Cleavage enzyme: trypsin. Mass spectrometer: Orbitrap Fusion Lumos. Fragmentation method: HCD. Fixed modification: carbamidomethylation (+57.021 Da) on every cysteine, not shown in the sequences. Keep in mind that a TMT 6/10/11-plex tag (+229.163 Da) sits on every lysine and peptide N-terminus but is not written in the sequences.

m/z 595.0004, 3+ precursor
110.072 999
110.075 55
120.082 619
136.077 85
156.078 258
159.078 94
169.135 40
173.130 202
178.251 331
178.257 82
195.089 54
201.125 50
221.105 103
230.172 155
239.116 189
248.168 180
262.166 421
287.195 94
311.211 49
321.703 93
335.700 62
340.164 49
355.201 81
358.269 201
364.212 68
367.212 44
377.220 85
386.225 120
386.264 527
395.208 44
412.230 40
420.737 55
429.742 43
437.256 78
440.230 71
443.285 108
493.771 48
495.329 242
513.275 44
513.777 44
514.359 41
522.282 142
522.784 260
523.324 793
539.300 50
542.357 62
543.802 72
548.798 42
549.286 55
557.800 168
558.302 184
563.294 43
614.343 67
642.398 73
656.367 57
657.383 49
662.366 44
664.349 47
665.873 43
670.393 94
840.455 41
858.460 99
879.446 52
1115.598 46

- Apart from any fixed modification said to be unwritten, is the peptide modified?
  Nope.

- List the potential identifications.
  GVHFTSQGALTHTVV (firm)

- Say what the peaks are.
  b1 at 287.195 | b2 at 386.264 | b3 at 523.324 | b3++ at 262.166 | b4 at 670.393 | b4++ at 335.700 | b5++ at 386.225 | b6++ at 429.742 | b7++ at 493.771 | b8++ at 522.282 | b9++ at 557.800 | b10++ at 614.343 | y4-H2O at 437.256 | b5-H2O++ at 377.220 | b6-H2O++ at 420.737 | b8-H2O++ at 513.275 | b9-H2O++ at 548.798 | b9-NH3++ at 549.286 | a2 at 358.269 | a3 at 495.329 | a4 at 642.398 | int TV-CO at 173.130 | int TV at 201.125 | int TH-H2O at 221.105 | int TH at 239.116 | int THT at 340.164 | immonium H at 110.072 | immonium F at 120.082 | intact tag at 230.172 | b8-H2O++ M+1 at 513.777 | b9++ M+1 at 558.302

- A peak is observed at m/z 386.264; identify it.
  The peak at m/z 386.264 belongs to b2, i.e. the first 2 residues (GV), charge 1+.

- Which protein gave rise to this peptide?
  Fructose-1,6-bisphosphatase (Dhaf_4837, B8FZ80), residues 287 to 301.

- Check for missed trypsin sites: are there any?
  Missed cleavages: none.

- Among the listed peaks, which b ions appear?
  b1, b2, b3, b4, b5, b6, b7, b8, b9 and b10.